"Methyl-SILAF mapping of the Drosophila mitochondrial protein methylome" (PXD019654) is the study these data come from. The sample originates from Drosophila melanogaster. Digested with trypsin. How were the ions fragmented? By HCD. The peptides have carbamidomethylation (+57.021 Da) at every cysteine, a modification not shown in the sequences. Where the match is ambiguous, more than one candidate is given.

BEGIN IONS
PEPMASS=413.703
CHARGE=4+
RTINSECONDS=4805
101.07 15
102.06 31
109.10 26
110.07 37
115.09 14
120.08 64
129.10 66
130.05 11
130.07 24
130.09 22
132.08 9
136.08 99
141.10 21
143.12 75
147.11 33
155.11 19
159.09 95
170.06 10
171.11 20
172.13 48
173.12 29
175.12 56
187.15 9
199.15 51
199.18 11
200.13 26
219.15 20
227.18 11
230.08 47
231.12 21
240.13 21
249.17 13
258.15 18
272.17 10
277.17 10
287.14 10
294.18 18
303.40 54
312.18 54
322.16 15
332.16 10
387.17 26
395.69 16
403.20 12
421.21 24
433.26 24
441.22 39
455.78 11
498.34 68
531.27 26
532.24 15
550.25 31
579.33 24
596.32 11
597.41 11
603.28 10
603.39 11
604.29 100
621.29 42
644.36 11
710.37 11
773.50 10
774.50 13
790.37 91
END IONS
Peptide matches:
- KEYEAAGIWYEHR (confident)
Molecular formula: C76H106N20O22; Intensity explained: 48%; Bond coverage: 9 of 12; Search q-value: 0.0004; Observed mass: 1650.783 Da; Order taken from the database: K1-E2, A6-I8
Annotated peaks:
mz,ion
175.12,y1
312.18,y2
441.22,y3
604.29,y4
790.37,y5
395.69,y5^2
258.15,b2
421.21,b3
550.25,b4
621.29,b5
387.17,y5-17^2
240.13,b2-18
403.20,b3-18
532.24,b4-18
603.28,b5-18
143.12,GI-28 internal
171.11,GI internal
102.06,Imm-E
110.07,Imm-H
136.08,Imm-Y
159.09,Imm-W